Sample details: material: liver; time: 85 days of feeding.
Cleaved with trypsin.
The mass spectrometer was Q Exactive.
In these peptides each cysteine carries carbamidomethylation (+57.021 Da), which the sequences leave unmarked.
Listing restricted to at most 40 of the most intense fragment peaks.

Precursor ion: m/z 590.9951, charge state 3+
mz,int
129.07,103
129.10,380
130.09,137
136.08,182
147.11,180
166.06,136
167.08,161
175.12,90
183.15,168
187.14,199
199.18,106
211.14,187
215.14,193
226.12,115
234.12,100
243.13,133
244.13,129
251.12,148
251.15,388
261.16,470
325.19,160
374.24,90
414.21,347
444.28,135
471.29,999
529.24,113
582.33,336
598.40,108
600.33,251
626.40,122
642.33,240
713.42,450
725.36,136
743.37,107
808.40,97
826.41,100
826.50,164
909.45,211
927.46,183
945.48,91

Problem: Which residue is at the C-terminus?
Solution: The residue is lysine (K).

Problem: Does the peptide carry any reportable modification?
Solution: The answer is no.

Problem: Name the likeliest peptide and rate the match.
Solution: IHYLDTTTLIEPINK
Assignment confidence: very high

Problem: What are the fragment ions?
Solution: y1-18 (129.10) | y1-17 (130.09) | imm. Y (136.08) | y1 (147.11) | internal PI-28 (183.15) | internal TL-28 (187.14) | internal PI (211.14) | internal TL (215.14) | internal IE (243.13) | y2-17 (244.13) | b2 (251.15) | y2 (261.16) | internal PIN (325.19) | y3 (374.24) | b3 (414.21) | y4 (471.29) | internal HYLD (529.24) | y5-18 (582.33) | y5 (600.33) | b5 (642.33) | y6 (713.42) | b6-18 (725.36) | b6 (743.37) | b7-18 (826.41) | y7 (826.50) | b8-18 (927.46) | b8 (945.48)